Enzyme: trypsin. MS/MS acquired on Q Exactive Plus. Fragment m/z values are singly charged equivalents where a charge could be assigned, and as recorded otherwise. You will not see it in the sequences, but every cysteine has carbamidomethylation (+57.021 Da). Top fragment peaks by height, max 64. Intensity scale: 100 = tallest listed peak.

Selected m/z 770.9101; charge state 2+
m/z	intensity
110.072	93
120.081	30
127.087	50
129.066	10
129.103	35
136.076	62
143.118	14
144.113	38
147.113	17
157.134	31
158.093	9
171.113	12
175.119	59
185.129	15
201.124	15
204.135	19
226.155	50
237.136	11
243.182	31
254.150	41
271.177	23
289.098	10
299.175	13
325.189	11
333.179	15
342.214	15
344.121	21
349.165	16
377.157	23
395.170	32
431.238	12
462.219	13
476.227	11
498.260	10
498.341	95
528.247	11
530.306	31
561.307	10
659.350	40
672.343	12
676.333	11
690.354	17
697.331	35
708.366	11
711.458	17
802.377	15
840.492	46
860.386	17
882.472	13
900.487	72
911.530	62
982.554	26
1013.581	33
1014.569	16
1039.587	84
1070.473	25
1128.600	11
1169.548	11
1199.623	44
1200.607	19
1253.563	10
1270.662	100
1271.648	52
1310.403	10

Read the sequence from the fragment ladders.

With a charge of 2+, the precursor at m/z 770.9101 amounts to 1539.806 Da as a neutral molecule.

The y ions, taken from the C-terminus, build up from water plus a proton (19.018):
y1 175.119: +156.101 = R
y3 431.238: +256.119 = a gap consistent with Q + Q
y4 530.306: +99.068 = V
y5 659.350: +129.044 = E
y7 900.487: +241.137 = maybe L/I + Q; order not shown
y8 1013.581: +113.094 = L/I
y9 1128.600: +115.019 = D
From the final y ion to the whole peptide (MH+): 412.21 = a gap, not read here

In the b series, reading runs from the N-terminus and begins at a proton (1.007):
b2 185.129: +184.122 = maybe A + L/I; order not shown
b3 299.175: +114.046 = N
b5 528.247: +229.072 = maybe D + N; order not shown
b ion 882.472: +354.225 = a gap, not read here

The complement of y 1128.600 lies 114.05 from b 299.175: N

What the steps support is <gap 184.122>NNDL<gap 241.137>EV<gap 256.119>R; they leave the rest open. Any L could be I.

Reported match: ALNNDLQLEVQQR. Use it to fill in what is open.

- AL: calculated 184.121, observed 184.122
- QL: calculated 241.143, observed 241.137
- QQ: calculated 256.117, observed 256.119
Total: 1539.801 Da calculated, 1539.806 Da from the precursor.

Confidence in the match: confident
Peak labels: 175.119 (y1), 431.238 (y3), 530.306 (y4), 659.350 (y5), 900.487 (y7), 1013.581 (y8), 1128.600 (y9), 185.129 (b2), 299.175 (b3), 528.247 (b5), 882.472 (b8), 158.093 (y1-NH3), 157.134 (a2), 271.177 (a3), 344.121 (internal NND)